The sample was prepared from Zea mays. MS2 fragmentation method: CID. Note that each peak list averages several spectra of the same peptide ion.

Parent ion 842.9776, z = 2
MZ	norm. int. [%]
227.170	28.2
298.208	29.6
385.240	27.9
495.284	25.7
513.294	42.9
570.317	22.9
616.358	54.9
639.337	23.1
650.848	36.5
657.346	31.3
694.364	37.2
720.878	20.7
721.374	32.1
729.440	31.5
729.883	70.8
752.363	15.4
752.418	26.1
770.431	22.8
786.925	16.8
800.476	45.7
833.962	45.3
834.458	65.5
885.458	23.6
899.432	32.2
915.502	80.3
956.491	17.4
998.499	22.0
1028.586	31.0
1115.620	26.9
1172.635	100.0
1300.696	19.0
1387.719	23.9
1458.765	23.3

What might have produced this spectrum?
LIASQGSLDALNEILK
Confidence: 99%
Runners-up: none

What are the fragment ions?
1172.635: y11 | 915.502: y8 | 729.883: y14^2 | 834.458: parent-NH3^2 | 616.358: y5 | 800.476: y7 | 833.962: parent-H2O^2 | 513.294: b5 | 694.364: y13^2 | 650.848: y12^2 | 721.374: y14-NH3^2 | 729.440: y6 | 657.346: b7 | 1028.586: y9 | 298.208: b3 | 227.170: b2 | 385.240: b4 | 1115.620: y10 | 752.418: b8-H2O | 495.284: b5-H2O | 1387.719: y13 | 885.458: b9 | 1458.765: y14 | 639.337: b7-H2O | 570.317: b6 | 770.431: b8 | 720.878: y14-H2O^2 | 1300.696: y12 | 956.491: b10

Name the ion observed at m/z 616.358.
The peak at m/z 616.358 is assigned to y5, which represents the last 5 residues (NEILK), charge 1+.

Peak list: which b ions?
b2, b3, b4, b5, b6, b7, b8, b9 and b10.